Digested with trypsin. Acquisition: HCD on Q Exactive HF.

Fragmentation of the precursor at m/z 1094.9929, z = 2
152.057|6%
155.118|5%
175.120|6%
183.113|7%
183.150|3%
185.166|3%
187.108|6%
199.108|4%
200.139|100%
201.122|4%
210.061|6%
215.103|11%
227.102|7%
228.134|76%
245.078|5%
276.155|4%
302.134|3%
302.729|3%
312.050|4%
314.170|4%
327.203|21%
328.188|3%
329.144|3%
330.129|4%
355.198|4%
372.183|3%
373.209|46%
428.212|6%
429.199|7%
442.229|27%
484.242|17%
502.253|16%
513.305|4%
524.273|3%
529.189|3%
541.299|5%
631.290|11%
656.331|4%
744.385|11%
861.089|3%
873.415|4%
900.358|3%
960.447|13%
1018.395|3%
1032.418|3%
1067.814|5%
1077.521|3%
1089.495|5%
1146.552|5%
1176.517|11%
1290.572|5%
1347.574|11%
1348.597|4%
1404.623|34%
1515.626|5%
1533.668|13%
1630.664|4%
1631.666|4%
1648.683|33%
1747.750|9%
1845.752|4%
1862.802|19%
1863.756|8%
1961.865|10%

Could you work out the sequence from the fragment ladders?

Since the precursor at m/z 1094.9929 has charge 2+, its neutral mass is 2187.971 Da.

The y series is read from the C-terminus and starts from water plus a proton (19.018):
y2 276.155: +257.137 = possibly E + K, or R + T
y3 373.209: +97.054 = P
y4 502.253: +129.044 = E
y5 631.290: +129.037 = E
y6 744.385: +113.095 = L/I
y7 873.415: +129.030 = E
y8 960.447: +87.032 = S
y9 1089.495: +129.048 = E
y10 1176.517: +87.022 = S
y11 1290.572: +114.055 = N
y12 1347.574: +57.002 = G
y? 1648.683: +301.109 = possibly D + W
y? 1747.750: +99.067 = V
Interval from the last y ion to the full peptide (MH+): 441.23 = unidentified residues

The b ions, taken from the N-terminus, build up from a proton (1.007):
b2 228.134: +227.127 = possibly A + R, or L/I + N, or Q + V
b3 327.203: +99.069 = V
b4 442.229: +115.026 = D
b5 541.299: +99.070 = V
b6 656.331: +115.032 = D

Between the cleavages of b 656.331 and y 1347.574, by the precursor mass: 186.08 = possibly W, or A + D, or E + G, or S + V

From these steps alone: {227.127}VDVD{186.08}GNSESELEEP{257.137}. Any L could be I.

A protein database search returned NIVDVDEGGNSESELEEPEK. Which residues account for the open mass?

The gap of 227.127 is NI, calculated 227.127.
The gap of 186.08 is EG, calculated 186.064.
The gap of 257.137 is EK, calculated 257.138.
Calculated mass 2187.966 Da; observed 2187.971 Da.

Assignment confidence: confident
Assignments: {"a2+": 200.139, "b2+": 228.134, "y3+": 373.209, "y13+": 1404.623, "y15+": 1648.683, "b4+": 442.229, "b3+": 327.203, "y17+": 1862.802, "y4-H2O+": 484.242, "y4+": 502.253, "y8+": 960.447, "y14+": 1533.668, "y5+": 631.290, "VD internal": 215.103, "y6+": 744.385, "y10+": 1176.517, "y12+": 1347.574, "y18+": 1961.865, "y16+": 1747.750, "VDVD internal": 429.199, "EP internal": 227.102, "VD-CO internal": 187.108, "y14-H2O+": 1515.626, "b5+": 541.299, "y11+": 1290.572, "y9+": 1089.495, "DE internal": 245.078, "y7+": 873.415, "y2+": 276.155, "y15-NH3+": 1631.666, "DVD internal": 330.129, "b6+": 656.331, "EP-CO internal": 199.108, "a5+": 513.305, "y15-H2O+": 1630.664, "VDV internal": 314.170, "y17-NH3+": 1845.752, "y3-H2O+": 355.198, "IVD internal": 328.188, "b5-NH3+": 524.273}